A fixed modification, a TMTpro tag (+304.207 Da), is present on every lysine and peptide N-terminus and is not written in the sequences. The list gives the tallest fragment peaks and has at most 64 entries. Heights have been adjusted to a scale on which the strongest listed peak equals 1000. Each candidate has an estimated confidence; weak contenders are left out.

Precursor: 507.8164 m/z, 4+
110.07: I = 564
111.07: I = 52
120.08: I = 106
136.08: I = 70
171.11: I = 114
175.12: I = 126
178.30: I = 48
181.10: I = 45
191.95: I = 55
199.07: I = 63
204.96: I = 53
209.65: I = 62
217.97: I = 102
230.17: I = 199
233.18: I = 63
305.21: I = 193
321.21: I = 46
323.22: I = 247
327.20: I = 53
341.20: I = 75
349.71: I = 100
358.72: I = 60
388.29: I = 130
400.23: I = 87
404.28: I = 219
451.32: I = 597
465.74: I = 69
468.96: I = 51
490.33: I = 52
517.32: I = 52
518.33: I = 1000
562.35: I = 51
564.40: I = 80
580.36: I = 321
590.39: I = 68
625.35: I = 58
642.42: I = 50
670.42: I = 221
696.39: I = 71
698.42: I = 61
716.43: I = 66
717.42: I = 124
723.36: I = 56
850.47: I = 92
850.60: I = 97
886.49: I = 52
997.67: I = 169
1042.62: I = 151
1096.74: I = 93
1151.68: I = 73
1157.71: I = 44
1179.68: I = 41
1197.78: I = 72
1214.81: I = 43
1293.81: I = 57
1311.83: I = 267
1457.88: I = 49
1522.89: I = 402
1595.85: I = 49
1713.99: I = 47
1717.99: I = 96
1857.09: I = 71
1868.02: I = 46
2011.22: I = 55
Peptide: KLFVTNHEK
Assignment confidence: firm
Explained intensity: 37%
Bond coverage: 7 of 8
Source protein: Mannose-binding protein A (Mbl1, P39039)
Residues: 128-136
Order not fixed by the main ion series: K1-L2
Explained peaks: 451.32 y1+, 580.36 y2+, 717.42 y3+, 850.60 b2+, 997.67 b3+, 1096.74 b4+, 1197.78 b5+, 1311.83 b6+, 562.35 y2-H2O+, 490.33 b3-H2O++, 590.39 b5-H2O++, 1293.81 b6-H2O+, 716.43 b7-NH3++, 110.07 Imm-H, 120.08 Imm-F, 305.21 cleaved tag, 111.07 Imm-H M+1

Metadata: Biological source: Mus musculus. Sample conditions: strain: C57BL/6J; genotype: wild type; mixed in run: ages 6, 15, 24 and 30 months. Cleaved with trypsin. The spectra were recorded on Orbitrap Fusion Lumos.